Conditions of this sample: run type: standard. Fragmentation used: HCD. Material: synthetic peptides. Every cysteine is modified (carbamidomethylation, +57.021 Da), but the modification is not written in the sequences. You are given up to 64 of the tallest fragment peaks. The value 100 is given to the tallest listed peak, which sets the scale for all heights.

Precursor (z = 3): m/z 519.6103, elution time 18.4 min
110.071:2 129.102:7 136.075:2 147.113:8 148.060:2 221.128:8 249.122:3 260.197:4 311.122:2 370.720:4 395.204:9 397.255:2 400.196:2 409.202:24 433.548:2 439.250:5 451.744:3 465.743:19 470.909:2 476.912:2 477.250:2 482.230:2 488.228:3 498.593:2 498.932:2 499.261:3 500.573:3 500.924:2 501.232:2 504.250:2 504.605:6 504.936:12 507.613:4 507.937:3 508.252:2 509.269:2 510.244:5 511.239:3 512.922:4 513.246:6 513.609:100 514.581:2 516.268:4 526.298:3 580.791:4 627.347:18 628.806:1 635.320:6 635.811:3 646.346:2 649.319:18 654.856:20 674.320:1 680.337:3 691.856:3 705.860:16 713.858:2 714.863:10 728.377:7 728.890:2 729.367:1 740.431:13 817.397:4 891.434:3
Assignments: y1 +K 147.11, y2 +L 260.20, y3 +H 397.26, y4 +E 526.30, y5 +T 627.35, y6 +L 740.43, y6 2+ 370.72, y7 2+ +H 439.25, y11 2+ 654.86, b2 +TF 249.12, b6 680.34, b7 +H 817.40, b7 2+ 409.20, b8 2+ +L 465.74, b9 2+ +T 516.27, b10 2+ +E 580.79, b11 2+ +H 649.32, b12 2+ +L 705.86, y1-H2O 129.10, y4-NH3 509.27, y11-NH3 2+ 646.35, b7-H2O 2+ 400.20, a2 221.13, parent-H2O 3+ 513.61, Imm-H 110.07
Putative peptide: TFSRSTHLTEHLK, near certain, 99%
Modified residues: none
Chemical formula: C68H109N21O21
Calculated monoisotopic mass: 1555.8107 Da
Bond coverage: 8 of 12
Measured neutral mass: 1555.809 Da
Stretches of unproven order: T1-F2, S3-T6